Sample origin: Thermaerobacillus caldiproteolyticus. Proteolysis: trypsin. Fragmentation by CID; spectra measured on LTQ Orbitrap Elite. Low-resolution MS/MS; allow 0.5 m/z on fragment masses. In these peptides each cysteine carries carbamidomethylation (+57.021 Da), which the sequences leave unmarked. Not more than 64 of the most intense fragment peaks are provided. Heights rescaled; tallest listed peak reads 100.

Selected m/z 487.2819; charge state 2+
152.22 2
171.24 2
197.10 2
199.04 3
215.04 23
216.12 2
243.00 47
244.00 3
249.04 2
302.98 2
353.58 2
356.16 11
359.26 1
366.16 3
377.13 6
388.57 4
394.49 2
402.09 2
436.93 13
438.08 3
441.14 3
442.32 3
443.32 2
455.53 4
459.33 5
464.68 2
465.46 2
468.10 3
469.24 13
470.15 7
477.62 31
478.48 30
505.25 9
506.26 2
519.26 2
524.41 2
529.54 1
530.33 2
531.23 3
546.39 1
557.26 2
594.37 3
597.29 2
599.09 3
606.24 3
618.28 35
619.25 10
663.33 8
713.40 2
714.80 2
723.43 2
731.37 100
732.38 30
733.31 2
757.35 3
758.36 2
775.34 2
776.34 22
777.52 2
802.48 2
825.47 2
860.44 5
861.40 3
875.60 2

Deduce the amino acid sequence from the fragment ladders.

The precursor is at m/z 487.2819, its charge is 2+, and its neutral mass is 972.549 Da.

In the y series, reading runs from the C-terminus and begins at water plus a proton (19.018):
y? 377.13: +358.11 = a gap (residues unknown)
y? 505.25: +128.12 = K/Q
y? 618.28: +113.03 = L/I
y? 731.37: +113.09 = L/I
y? 860.44: +129.07 = E
MH+ - last y ion: 113.12 = L/I

b ladder, starting at 1.007 for a proton, read from the N-terminus:
b2 243.00: +241.99 = a gap that could be E + L/I, or K/Q + N
b3 356.16: +113.16 = L/I
b4 469.24: +113.08 = L/I
b5 597.29: +128.05 = K/Q
Delta mass, final b ion to full peptide (MH+ minus water): 358.26 = a gap (residues unknown)

From these steps alone: LELL(K/Q)(358.11 Da). I and L are not distinguished.

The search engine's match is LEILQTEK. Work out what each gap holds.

The gap of 358.11 is TEK, calculated 358.185.
Peptide mass: 972.549 Da (calculated).

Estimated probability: 0.99
Ion assignments: y3 at 377.13 | y4 at 505.25 | y5 at 618.28 | y6 at 731.37 | y6²⁺ at 366.16 | y7 at 860.44 | b2 at 243.00 | b3 at 356.16 | b4 at 469.24 | b5 at 597.29 | a2 at 215.04 | y4 isotope at 506.26 | y5 isotope at 619.25 | y6 isotope at 732.38 | y7 isotope at 861.40